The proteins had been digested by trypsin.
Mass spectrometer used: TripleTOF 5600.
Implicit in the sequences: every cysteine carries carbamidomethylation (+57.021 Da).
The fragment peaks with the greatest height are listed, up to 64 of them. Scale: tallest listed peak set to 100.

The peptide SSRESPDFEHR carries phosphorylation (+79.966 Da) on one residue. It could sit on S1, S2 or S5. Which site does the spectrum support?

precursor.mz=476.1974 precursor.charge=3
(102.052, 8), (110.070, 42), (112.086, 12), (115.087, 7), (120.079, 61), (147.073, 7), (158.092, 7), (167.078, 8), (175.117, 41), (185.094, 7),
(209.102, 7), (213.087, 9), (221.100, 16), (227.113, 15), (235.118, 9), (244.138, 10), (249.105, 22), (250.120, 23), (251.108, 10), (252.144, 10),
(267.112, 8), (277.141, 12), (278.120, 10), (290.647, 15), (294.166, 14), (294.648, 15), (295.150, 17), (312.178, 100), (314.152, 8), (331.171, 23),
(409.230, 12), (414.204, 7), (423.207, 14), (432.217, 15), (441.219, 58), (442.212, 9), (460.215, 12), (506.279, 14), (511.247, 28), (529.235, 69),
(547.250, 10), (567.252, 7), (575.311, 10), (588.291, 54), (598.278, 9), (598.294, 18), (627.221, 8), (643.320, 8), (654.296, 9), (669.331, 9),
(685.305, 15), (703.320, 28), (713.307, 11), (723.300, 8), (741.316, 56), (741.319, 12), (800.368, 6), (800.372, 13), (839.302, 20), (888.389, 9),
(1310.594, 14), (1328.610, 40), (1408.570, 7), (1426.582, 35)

It is on S5, making the peptide SSRES[Phospho]PDFEHR. The evidence from b3 at 331.171 and b4 at 460.215 fits S5 and not S2. Placement on S5 fits b3 at 331.171 and b4 at 460.215; placement on S1 does not.

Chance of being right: 98%
Fragment matches: 110.070 is immonium H; 112.086 is immonium R-NH3; 120.079 is immonium F; 158.092 is y1-NH3; 175.117 is y1; 185.094 is internal-PD-CO; 213.087 is internal-PD; 294.166 is y2-H2O; 294.648 is y4++; 295.150 is y2-NH3; 312.178 is y2; 314.152 is b3-NH3; 331.171 is b3; 423.207 is y3-H2O; 432.217 is a4; 441.219 is y3; 442.212 is b4-H2O; 460.215 is b4; 529.235 is b5-H3PO4; 588.291 is y4; 627.221 is b5; 685.305 is y5-H2O; 703.320 is y5; 741.316 is b7-H3PO4; 800.368 is y6; 839.302 is b7; 888.389 is b8-H3PO4; 1426.582 is precursor